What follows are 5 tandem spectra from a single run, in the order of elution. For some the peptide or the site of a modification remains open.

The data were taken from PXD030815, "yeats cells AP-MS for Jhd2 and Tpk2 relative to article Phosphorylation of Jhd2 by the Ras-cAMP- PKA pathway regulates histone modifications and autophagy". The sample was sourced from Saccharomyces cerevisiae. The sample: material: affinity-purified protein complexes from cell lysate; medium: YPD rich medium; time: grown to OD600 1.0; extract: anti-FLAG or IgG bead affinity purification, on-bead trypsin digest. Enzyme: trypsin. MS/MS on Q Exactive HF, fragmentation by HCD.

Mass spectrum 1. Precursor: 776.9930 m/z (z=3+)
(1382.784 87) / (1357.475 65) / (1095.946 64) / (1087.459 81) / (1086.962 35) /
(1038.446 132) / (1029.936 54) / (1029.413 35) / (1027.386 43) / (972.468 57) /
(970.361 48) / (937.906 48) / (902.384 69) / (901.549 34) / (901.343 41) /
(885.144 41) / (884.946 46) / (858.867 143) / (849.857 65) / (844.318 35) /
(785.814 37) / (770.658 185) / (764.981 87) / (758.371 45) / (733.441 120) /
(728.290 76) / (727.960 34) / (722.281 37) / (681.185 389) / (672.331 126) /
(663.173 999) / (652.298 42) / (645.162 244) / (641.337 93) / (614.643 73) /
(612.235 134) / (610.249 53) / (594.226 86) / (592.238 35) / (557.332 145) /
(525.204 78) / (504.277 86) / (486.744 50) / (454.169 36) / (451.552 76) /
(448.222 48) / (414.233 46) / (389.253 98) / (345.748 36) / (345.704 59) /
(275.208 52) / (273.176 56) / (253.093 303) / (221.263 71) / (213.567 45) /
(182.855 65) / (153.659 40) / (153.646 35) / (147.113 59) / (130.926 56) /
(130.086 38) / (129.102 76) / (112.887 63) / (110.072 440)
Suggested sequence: HDSNASPNSDSEDGHHHN(+0.98)NKK with an M+1 precursor
Confidence: moderate
Alternative assignments: HDSNASPNSDSEDGHHHNN(+0.98)KK with an M+1 precursor (very weak)
Protein: Mitochondrial outer membrane protein OM14 (OM14, P38325); Protein positions: 7-27; Taxon: Saccharomyces cerevisiae
Marked peaks under the best match:
(1382.784 87) ? / (1357.475 65) ? / (1095.946 64) y20^2+ / (1087.459 81) y20-H2O^2+ isotope / (1086.962 35) y20-H2O^2+ /
(1038.446 132) y19^2+ / (1029.936 54) y19-NH3^2+ / (1029.413 35) ? / (1027.386 43) b19^2+ / (972.468 57) y8 /
(970.361 48) b18^2+ / (937.906 48) y17^2+ / (902.384 69) y16^2+ / (901.549 34) ? / (901.343 41) ? /
(885.144 41) ? / (884.946 46) ? / (858.867 143) y15^2+ / (849.857 65) y15-H2O^2+ / (844.318 35) b16^2+ /
(785.814 37) ? / (770.658 185) precursor-H2O^3+ / (764.981 87) ? / (758.371 45) ? / (733.441 120) ? /
(728.290 76) ? / (727.960 34) ? / (722.281 37) ? / (681.185 389) ? / (672.331 126) ? /
(663.173 999) ? / (652.298 42) y11^2+ / (645.162 244) ? / (641.337 93) y5 / (614.643 73) ? /
(612.235 134) b6 / (610.249 53) ? / (594.226 86) b6-H2O / (592.238 35) ? / (557.332 145) ? /
(525.204 78) b5 / (504.277 86) y4 / (486.744 50) y8^2+ / (454.169 36) b4 / (451.552 76) ? /
(448.222 48) ? / (414.233 46) ? / (389.253 98) y3 / (345.748 36) ? / (345.704 59) ? /
(275.208 52) y2 / (273.176 56) ? / (253.093 303) b2 / (221.263 71) ? / (213.567 45) ? /
(182.855 65) ? / (153.659 40) ? / (153.646 35) ? / (147.113 59) y1 / (130.926 56) ? /
(130.086 38) y1-NH3 / (129.102 76) y1-H2O / (112.887 63) ? / (110.072 440) immonium H

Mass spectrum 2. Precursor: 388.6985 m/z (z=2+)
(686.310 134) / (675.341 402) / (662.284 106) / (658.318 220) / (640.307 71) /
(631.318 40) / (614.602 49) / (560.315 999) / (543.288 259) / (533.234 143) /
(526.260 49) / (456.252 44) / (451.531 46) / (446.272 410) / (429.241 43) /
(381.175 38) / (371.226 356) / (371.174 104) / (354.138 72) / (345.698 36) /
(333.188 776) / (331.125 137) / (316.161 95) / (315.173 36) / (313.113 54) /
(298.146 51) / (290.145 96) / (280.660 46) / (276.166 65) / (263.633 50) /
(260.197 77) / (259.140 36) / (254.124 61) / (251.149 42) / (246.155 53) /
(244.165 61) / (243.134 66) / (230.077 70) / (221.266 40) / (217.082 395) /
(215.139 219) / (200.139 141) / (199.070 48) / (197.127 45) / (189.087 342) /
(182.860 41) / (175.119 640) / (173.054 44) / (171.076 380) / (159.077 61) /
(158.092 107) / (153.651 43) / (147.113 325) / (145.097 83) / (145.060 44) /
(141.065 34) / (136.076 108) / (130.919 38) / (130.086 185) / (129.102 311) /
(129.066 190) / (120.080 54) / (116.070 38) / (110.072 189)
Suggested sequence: TDNIGTR
Confidence: very strong
Share of listed intensity explained: 54%; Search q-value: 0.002; Protein: V-type proton ATPase catalytic subunit A (VMA1, P17255); Protein positions: 592-598; Taxon: Saccharomyces cerevisiae; Specificity: one end was not made by the enzyme
Marked peaks:
(686.310 134) ? / (675.341 402) y6 / (662.284 106) ? / (658.318 220) y6-NH3 / (640.307 71) ? /
(631.318 40) ? / (614.602 49) ? / (560.315 999) y5 / (543.288 259) y5-NH3 / (533.234 143) ? /
(526.260 49) ? / (456.252 44) ? / (451.531 46) ? / (446.272 410) y4 / (429.241 43) y4-NH3 /
(381.175 38) ? / (371.226 356) ? / (371.174 104) ? / (354.138 72) ? / (345.698 36) ? /
(333.188 776) y3 / (331.125 137) b3 / (316.161 95) y3-NH3 / (315.173 36) ? / (313.113 54) b3-H2O /
(298.146 51) ? / (290.145 96) ? / (280.660 46) y5^2+ / (276.166 65) y2 / (263.633 50) ? /
(260.197 77) ? / (259.140 36) y2-NH3 / (254.124 61) ? / (251.149 42) ? / (246.155 53) ? /
(244.165 61) ? / (243.134 66) ? / (230.077 70) int. DN / (221.266 40) ? / (217.082 395) b2 /
(215.139 219) ? / (200.139 141) ? / (199.070 48) b2-H2O / (197.127 45) ? / (189.087 342) a2 /
(182.860 41) ? / (175.119 640) y1 / (173.054 44) ? / (171.076 380) ? / (159.077 61) int. GT /
(158.092 107) y1-NH3 / (153.651 43) ? / (147.113 325) ? / (145.097 83) ? / (145.060 44) ? /
(141.065 34) int. GT-H2O / (136.076 108) ? / (130.919 38) ? / (130.086 185) ? / (129.102 311) ? /
(129.066 190) ? / (120.080 54) ? / (116.070 38) ? / (110.072 189) ?

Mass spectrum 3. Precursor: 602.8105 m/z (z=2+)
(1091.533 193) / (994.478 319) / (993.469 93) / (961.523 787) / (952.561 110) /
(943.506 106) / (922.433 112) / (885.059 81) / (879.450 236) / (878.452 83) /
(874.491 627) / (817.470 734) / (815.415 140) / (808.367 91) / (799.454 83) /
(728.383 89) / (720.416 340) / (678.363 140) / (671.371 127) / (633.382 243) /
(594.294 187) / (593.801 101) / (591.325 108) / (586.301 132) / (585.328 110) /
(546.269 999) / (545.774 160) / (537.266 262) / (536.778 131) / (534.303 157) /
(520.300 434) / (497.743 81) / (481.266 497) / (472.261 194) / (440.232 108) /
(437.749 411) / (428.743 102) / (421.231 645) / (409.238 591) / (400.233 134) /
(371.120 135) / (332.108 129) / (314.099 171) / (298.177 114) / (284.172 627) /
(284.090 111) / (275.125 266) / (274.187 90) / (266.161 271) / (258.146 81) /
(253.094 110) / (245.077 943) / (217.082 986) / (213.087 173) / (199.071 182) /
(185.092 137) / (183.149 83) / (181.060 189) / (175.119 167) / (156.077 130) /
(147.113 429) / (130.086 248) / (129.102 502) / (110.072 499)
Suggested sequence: IPDSELQHHK with an M+1 precursor
Confidence: very strong
Share of listed intensity explained: 26%; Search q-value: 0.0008; Protein: Lon protease homolog, mitochondrial (PIM1, P36775); Protein positions: 334-343; Taxon: Saccharomyces cerevisiae
Marked peaks:
(1091.533 193) ? / (994.478 319) y8 isotope / (993.469 93) y8 / (961.523 787) ? / (952.561 110) ? /
(943.506 106) ? / (922.433 112) ? / (885.059 81) ? / (879.450 236) y7 isotope / (878.452 83) y7 /
(874.491 627) ? / (817.470 734) ? / (815.415 140) ? / (808.367 91) ? / (799.454 83) ? /
(728.383 89) ? / (720.416 340) ? / (678.363 140) ? / (671.371 127) ? / (633.382 243) ? /
(594.294 187) ? / (593.801 101) precursor-NH3^2+ / (591.325 108) ? / (586.301 132) ? / (585.328 110) ? /
(546.269 999) ? / (545.774 160) y9^2+ / (537.266 262) ? / (536.778 131) ? / (534.303 157) ? /
(520.300 434) ? / (497.743 81) ? / (481.266 497) ? / (472.261 194) ? / (440.232 108) ? /
(437.749 411) ? / (428.743 102) ? / (421.231 645) y3 / (409.238 591) ? / (400.233 134) ? /
(371.120 135) ? / (332.108 129) ? / (314.099 171) ? / (298.177 114) a3 / (284.172 627) y2 /
(284.090 111) ? / (275.125 266) ? / (274.187 90) ? / (266.161 271) y2-H2O / (258.146 81) ? /
(253.094 110) ? / (245.077 943) ? / (217.082 986) ? / (213.087 173) ? / (199.071 182) ? /
(185.092 137) ? / (183.149 83) a2 / (181.060 189) ? / (175.119 167) ? / (156.077 130) ? /
(147.113 429) y1 / (130.086 248) y1-NH3 / (129.102 502) y1-H2O / (110.072 499) immonium H

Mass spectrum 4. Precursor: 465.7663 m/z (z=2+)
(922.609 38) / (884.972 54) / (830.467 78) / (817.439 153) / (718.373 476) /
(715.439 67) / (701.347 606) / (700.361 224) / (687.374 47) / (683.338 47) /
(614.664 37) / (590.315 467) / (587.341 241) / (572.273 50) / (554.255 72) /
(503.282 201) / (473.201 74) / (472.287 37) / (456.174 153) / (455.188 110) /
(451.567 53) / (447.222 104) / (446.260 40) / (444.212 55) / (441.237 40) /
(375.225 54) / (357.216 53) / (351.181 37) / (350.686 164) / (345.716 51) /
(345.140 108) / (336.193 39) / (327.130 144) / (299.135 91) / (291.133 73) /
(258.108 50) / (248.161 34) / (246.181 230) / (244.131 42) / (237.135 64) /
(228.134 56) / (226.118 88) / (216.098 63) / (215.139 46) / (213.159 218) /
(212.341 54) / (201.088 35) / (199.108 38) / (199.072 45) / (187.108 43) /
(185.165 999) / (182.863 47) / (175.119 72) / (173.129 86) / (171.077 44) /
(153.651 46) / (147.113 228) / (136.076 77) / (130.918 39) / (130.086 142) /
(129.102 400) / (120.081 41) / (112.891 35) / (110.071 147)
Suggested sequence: VDKPTLEK with an M+1 precursor
Confidence: moderate
Alternative assignments: LTEQKSPK (very weak)
Marked peaks under the best match:
(922.609 38) ? / (884.972 54) ? / (830.467 78) y7 / (817.439 153) ? / (718.373 476) ? /
(715.439 67) y6 / (701.347 606) ? / (700.361 224) ? / (687.374 47) ? / (683.338 47) ? /
(614.664 37) ? / (590.315 467) ? / (587.341 241) y5 / (572.273 50) ? / (554.255 72) ? /
(503.282 201) ? / (473.201 74) ? / (472.287 37) ? / (456.174 153) ? / (455.188 110) ? /
(451.567 53) ? / (447.222 104) ? / (446.260 40) ? / (444.212 55) ? / (441.237 40) ? /
(375.225 54) ? / (357.216 53) ? / (351.181 37) ? / (350.686 164) ? / (345.716 51) ? /
(345.140 108) ? / (336.193 39) ? / (327.130 144) ? / (299.135 91) ? / (291.133 73) ? /
(258.108 50) ? / (248.161 34) ? / (246.181 230) ? / (244.131 42) ? / (237.135 64) y4-NH3^2+ /
(228.134 56) ? / (226.118 88) ? / (216.098 63) ? / (215.139 46) ? / (213.159 218) ? /
(212.341 54) ? / (201.088 35) ? / (199.108 38) ? / (199.072 45) ? / (187.108 43) a2 /
(185.165 999) ? / (182.863 47) ? / (175.119 72) ? / (173.129 86) ? / (171.077 44) ? /
(153.651 46) ? / (147.113 228) y1 / (136.076 77) ? / (130.918 39) ? / (130.086 142) y1-NH3 /
(129.102 400) y1-H2O / (120.081 41) ? / (112.891 35) ? / (110.071 147) ?

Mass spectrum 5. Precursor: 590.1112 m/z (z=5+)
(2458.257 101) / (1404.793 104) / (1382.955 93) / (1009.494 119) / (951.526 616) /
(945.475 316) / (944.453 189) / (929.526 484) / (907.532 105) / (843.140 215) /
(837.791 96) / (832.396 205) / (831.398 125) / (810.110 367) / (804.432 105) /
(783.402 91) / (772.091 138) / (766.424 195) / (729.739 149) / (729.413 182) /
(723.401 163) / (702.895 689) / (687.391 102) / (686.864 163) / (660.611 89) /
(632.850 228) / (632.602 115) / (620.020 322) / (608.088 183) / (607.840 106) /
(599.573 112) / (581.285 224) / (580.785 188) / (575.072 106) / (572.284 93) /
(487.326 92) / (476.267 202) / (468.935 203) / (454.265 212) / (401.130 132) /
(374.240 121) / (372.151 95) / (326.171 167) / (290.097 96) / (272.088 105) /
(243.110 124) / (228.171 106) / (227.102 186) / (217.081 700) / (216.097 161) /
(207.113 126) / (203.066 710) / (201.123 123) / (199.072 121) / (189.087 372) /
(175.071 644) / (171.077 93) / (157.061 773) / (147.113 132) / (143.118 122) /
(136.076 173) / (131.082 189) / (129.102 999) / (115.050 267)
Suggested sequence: SDSEVNQEAKPEVKPEVKPETHINLK with an M+1 precursor
Confidence: strong
Share of listed intensity explained: 49%; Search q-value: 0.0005; Protein: Ubiquitin-like protein SMT3 (SMT3, Q12306); Protein positions: 2-27; Taxon: Saccharomyces cerevisiae
Marked peaks:
(2458.257 101) ? / (1404.793 104) y12 / (1382.955 93) ? / (1009.494 119) ? / (951.526 616) y8 /
(945.475 316) ? / (944.453 189) ? / (929.526 484) y16^2+ / (907.532 105) ? / (843.140 215) y22^3+ /
(837.791 96) ? / (832.396 205) ? / (831.398 125) ? / (810.110 367) y21^3+ / (804.432 105) ? /
(783.402 91) ? / (772.091 138) y20^3+ / (766.424 195) ? / (729.739 149) ? / (729.413 182) y19^3+ /
(723.401 163) ? / (702.895 689) y12^2+ / (687.391 102) ? / (686.864 163) ? / (660.611 89) ? /
(632.850 228) ? / (632.602 115) ? / (620.020 322) y16^3+ / (608.088 183) ? / (607.840 106) ? /
(599.573 112) ? / (581.285 224) ? / (580.785 188) ? / (575.072 106) ? / (572.284 93) ? /
(487.326 92) y4 / (476.267 202) y8^2+ / (468.935 203) y12^3+ / (454.265 212) int. KPEV / (401.130 132) b4-H2O /
(374.240 121) y3 / (372.151 95) int. NQE / (326.171 167) int. PEV / (290.097 96) b3 / (272.088 105) b3-H2O /
(243.110 124) ? / (228.171 106) ? / (227.102 186) ? / (217.081 700) ? / (216.097 161) ? /
(207.113 126) ? / (203.066 710) b2 / (201.123 123) ? / (199.072 121) ? / (189.087 372) ? /
(175.071 644) a2 / (171.077 93) ? / (157.061 773) ? / (147.113 132) y1 / (143.118 122) ? /
(136.076 173) ? / (131.082 189) ? / (129.102 999) y1-H2O / (115.050 267) ?